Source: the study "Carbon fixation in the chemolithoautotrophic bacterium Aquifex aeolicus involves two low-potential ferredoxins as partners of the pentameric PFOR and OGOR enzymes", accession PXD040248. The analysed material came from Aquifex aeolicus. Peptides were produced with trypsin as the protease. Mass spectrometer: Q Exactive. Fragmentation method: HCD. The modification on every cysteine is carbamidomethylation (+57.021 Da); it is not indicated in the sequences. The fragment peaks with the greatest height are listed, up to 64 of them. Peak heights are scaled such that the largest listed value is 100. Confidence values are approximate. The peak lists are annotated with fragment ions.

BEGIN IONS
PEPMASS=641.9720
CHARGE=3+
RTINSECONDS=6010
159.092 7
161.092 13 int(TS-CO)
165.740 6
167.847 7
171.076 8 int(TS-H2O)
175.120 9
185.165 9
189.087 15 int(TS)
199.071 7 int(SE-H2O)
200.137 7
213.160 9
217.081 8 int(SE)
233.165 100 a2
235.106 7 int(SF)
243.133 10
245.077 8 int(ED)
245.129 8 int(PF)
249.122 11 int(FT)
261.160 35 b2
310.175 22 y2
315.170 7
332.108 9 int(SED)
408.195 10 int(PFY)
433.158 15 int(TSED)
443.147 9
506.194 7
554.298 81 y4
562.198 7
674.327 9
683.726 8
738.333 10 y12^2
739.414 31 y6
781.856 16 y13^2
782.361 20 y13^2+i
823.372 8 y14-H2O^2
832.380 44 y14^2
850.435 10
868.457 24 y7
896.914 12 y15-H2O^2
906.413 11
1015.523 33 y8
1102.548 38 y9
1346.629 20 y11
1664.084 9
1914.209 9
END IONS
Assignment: IFTSEDESFEGKPFYK (0.99)
Chemical formula: C90H126N18O29; Calculated mass: 1922.8938 Da; Intensity explained: 80%; Cleavages seen: 10 of 15; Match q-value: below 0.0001; Species: Aquifex aeolicus; Neutral mass: 1922.894 Da